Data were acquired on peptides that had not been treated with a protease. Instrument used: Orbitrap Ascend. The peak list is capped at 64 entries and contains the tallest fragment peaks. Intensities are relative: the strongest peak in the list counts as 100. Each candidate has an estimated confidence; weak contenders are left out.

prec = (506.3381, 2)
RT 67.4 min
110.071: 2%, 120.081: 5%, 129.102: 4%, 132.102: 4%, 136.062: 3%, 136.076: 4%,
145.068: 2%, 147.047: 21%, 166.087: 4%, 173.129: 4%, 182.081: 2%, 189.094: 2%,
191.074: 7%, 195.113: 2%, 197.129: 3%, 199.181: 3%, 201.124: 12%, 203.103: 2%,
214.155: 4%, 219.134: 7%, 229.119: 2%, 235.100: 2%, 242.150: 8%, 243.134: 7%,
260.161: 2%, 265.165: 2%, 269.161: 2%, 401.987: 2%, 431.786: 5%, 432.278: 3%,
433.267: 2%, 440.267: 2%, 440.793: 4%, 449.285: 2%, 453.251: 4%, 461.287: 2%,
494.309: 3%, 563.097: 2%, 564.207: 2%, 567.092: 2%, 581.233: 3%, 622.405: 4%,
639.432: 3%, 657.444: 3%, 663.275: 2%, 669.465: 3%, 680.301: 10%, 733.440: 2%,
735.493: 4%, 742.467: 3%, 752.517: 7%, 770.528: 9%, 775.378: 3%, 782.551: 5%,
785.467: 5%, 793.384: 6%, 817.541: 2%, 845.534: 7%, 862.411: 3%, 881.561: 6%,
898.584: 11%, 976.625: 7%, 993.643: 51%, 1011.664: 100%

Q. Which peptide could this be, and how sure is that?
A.
1) QLLRKIQL - 98%

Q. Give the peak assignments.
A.
- 770.528: y6
- 242.150: b2
- 752.517: b6
- 243.134: y2-NH3
- 431.786: b7-H2O 2+
- 440.793: b7 2+
- 132.102: y1
- 735.493: b6-NH3
- 622.405: b5-NH3
- 214.155: a2
- 494.309: b4-NH3
- 639.432: b5
- 432.278: b7-NH3 2+
- 657.444: y5
- 260.161: y2